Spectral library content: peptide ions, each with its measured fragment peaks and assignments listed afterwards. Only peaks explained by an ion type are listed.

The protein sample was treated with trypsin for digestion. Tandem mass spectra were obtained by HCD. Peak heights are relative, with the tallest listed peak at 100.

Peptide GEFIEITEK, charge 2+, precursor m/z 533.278
102.055 13 immonium E
120.081 100 immonium F
129.102 24 y1-H2O
130.086 21 y1-NH3
147.113 28 y1
159.077 38 a2
187.072 24 b2
187.144 5 int IT-CO
197.129 3 int IT-H2O
203.103 3 int TE-CO
213.087 2 int TE-H2O
215.139 9 int IT
225.124 2 int IE-H2O
231.098 3 int TE
233.165 26 int FI-CO
243.134 9 int IE
258.145 10 y2-H2O
261.160 8 int FI
276.155 11 y2
316.131 2 b3-H2O
326.172 5 int EIT-H2O
334.141 10 b3
344.182 3 int EIT
359.192 2 y3-H2O
377.203 26 y3
390.203 9 int EFI
457.269 2 int IEIT
472.277 3 y4-H2O
473.226 3 int EITE
490.289 17 y4
601.319 11 y5-H2O
619.330 39 y5
714.409 2 y6-H2O
732.416 20 y6
879.484 18 y7
How sure: 99%

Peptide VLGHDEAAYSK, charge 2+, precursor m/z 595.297
102.055 6 immonium E
110.071 100 immonium H
129.102 39 y1-H2O
130.086 18 y1-NH3
136.076 59 immonium Y
147.113 24 y1
185.165 47 a2
213.160 13 b2
216.134 7 y2-H2O
234.145 26 y2
310.115 13 int GHD
397.209 7 y3
423.199 5 int LGHD
460.710 32 y8++
468.245 5 y4
480.219 8 y9-H2O++
489.219 35 y9++
539.283 5 y5
545.763 25 y10++
668.327 6 y6
722.350 9 b7
783.352 26 y7
793.385 16 b8
920.413 7 y8
977.431 31 y9
1090.517 4 y10
How sure: 99%

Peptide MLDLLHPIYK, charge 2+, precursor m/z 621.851
104.053 43 immonium M
110.071 30 immonium H
129.102 10 y1-H2O
130.086 10 y1-NH3
136.076 6 immonium Y
147.113 16 y1
183.149 5 int PI-CO
201.124 6 int LD-CO
211.144 9 int PI
217.137 100 a2
223.156 2 int LH-CO
229.118 8 int LD
235.119 8 int HP
245.132 17 b2
251.150 5 int LH
292.166 4 y2-H2O
310.176 29 y2
329.189 2 y5++
342.203 9 int LDL
348.203 4 int LHP
360.159 38 b3
364.235 4 int LLH
374.208 8 int PIY
423.261 4 y3
442.274 2 y7++
445.248 5 a4
455.287 1 int LDLL
461.287 3 int LLHP
473.243 7 b4
479.262 17 int DLLH
499.787 4 y8++
502.303 2 y4-H2O
511.267 3 int HPIY
520.313 73 y4
547.323 1 y9-H2O++
556.329 4 y9++
558.335 2 a5
586.327 3 b5
657.372 19 y5
695.391 4 a6
723.387 7 b6
770.456 14 y6
820.438 2 b7
883.540 12 y7
905.531 2 a8
933.524 3 b8
980.559 2 y8-H2O
998.567 41 y8
1093.643 1 y9-H2O
1096.583 1 b9
1111.652 13 y9
How sure: 99%

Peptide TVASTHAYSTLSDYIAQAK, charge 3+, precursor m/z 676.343
101.071 11 immonium Q
110.071 11 immonium H
129.102 26 y1-H2O
130.086 12 y1-NH3
136.076 31 immonium Y
147.113 33 y1
173.129 100 a2
201.124 22 b2
218.150 9 y2
328.200 5 y3-H2O
329.182 11 y3-NH3
346.209 7 y3
366.130 8 int SDY
397.184 6 int ASTH
417.247 19 y4
479.213 7 int LSDY
530.330 11 y5
667.812 4 b13++
668.334 8 b7
693.393 10 y6
784.394 7 y14++
808.421 12 y7
831.398 7 b8
895.453 26 y8
918.436 11 b9
1001.467 12 b10-H2O
1008.537 5 y9
1196.612 10 y11
1359.671 5 y12
How sure: 99%